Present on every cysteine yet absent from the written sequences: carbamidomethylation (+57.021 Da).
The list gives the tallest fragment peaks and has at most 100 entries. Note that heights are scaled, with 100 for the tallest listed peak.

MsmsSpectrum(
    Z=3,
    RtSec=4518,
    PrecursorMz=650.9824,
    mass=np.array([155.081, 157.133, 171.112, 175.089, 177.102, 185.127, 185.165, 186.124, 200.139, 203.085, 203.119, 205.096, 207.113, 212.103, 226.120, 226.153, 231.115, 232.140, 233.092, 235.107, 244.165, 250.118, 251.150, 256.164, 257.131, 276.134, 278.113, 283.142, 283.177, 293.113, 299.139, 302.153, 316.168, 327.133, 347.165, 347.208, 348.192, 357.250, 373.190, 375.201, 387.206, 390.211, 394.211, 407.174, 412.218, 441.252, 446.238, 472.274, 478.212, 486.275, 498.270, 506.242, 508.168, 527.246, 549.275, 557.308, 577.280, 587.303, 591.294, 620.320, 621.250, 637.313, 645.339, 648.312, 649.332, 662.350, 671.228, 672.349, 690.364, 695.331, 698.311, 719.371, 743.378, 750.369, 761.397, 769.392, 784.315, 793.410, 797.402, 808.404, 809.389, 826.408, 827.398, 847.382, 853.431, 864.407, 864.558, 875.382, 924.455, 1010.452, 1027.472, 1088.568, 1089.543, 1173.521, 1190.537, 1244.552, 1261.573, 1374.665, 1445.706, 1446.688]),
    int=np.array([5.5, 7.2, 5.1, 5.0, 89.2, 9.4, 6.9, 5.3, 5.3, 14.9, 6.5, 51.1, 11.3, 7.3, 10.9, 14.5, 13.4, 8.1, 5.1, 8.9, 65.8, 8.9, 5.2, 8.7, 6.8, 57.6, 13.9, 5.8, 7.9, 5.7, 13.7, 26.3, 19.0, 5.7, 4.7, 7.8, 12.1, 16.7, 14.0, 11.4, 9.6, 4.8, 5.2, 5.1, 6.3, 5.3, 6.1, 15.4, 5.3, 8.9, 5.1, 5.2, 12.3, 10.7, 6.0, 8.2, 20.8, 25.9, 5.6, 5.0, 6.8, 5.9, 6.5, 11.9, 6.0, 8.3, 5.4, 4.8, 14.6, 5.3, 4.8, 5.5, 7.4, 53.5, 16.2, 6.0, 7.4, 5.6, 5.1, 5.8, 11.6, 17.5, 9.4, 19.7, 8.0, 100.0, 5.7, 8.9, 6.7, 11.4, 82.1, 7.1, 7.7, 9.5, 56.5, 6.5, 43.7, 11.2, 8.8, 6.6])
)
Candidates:
  GFAVMALAYYNYDDLPK, probability 99%
Chemical formula: C92H131N19O26S | Monoisotopic mass: 1949.9233 Da | Precursor mass error: +1.0 ppm | Intensity explained: 74% | Cleavages seen: 14 of 16 | Precursor neutral mass: 1949.925 Da
Peak labels: 864.41 (y7); 177.10 (a2); 1027.47 (y8); 244.17 (y2); 276.13 (b3); 1190.54 (y9); 750.37 (y6); 205.10 (b2); 1261.57 (y10); 302.15 (int. AVM); 587.30 (y5); 577.28 (b6); 847.38 (y7-NH3); 316.17 (int. MAL); 357.25 (y3); 761.40 (b8); 472.27 (y4); 203.09 (int. MA); 690.36 (b7); 226.15 (y2-H2O); 373.19 (int. AVMA); 278.11 (int. YN); 299.14 (int. YY-CO); 231.12 (int. VM); 508.17 (int. NYDD); 348.19 (int. LAY); 375.20 (b4); 1010.45 (y8-NH3); 207.11 (int. AY-CO); 1374.67 (y11); 387.21 (int. MALA); 1173.52 (y9-NH3); 185.13 (int. AL); 250.12 (int. YN-CO); 235.11 (int. AY); 1445.71 (y12); 256.16 (int. ALA); 347.21 (a4); 157.13 (int. AL-CO); 924.46 (b9); 203.12 (int. VM-CO); 1244.55 (y10-NH3); 327.13 (int. YY); 506.24 (b5); 171.11 (int. AV); 175.09 (int. MA-CO); 672.35 (b7-H2O)

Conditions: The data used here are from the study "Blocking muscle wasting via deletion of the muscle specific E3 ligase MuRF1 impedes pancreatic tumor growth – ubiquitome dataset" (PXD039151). This one is from Mus musculus. Conditions of this sample: material: tibialis anterior muscle (pooled); extract: diGly (K-ε-GG) ubiquitin remnant peptide enrichment. Digestion enzyme: trypsin. Note that the data were acquired on Orbitrap Fusion Lumos with HCD fragmentation.